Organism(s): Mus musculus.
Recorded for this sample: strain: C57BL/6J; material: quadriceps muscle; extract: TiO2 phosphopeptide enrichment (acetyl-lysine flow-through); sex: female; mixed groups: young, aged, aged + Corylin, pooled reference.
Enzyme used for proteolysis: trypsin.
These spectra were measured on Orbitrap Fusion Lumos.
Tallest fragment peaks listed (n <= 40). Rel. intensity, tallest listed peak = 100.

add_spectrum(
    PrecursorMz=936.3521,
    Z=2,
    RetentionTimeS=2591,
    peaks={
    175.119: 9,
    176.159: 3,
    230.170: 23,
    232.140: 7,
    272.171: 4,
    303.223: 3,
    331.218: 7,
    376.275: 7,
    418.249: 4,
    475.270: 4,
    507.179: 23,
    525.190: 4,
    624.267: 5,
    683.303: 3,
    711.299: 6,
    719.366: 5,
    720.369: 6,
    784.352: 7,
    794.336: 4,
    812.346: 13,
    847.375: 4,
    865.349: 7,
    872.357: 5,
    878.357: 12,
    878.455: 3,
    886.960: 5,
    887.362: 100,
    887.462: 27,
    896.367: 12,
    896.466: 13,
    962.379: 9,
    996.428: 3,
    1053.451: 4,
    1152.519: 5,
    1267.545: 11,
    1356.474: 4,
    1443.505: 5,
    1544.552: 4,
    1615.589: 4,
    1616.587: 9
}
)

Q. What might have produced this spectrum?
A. [TMT6plex]-TSGC[Methylthio]STPSGVDC[Methylthio]GS[Phospho]GR (99%)

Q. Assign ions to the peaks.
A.
175.12  y1
232.14  y2
331.22  b1
418.25  b2
475.27  b3
624.27  b4
711.30  b5
812.35  b6
996.43  b8
1053.45  b9
1152.52  b10
1267.55  b11
507.18  y5-H3PO4
962.38  y10-H3PO4
1356.47  y14-H3PO4
1443.51  y15-H3PO4
794.34  b6-H2O
303.22  a1
683.30  a5
784.35  a6
887.36  prec-H3PO4²⁺
230.17  tag ion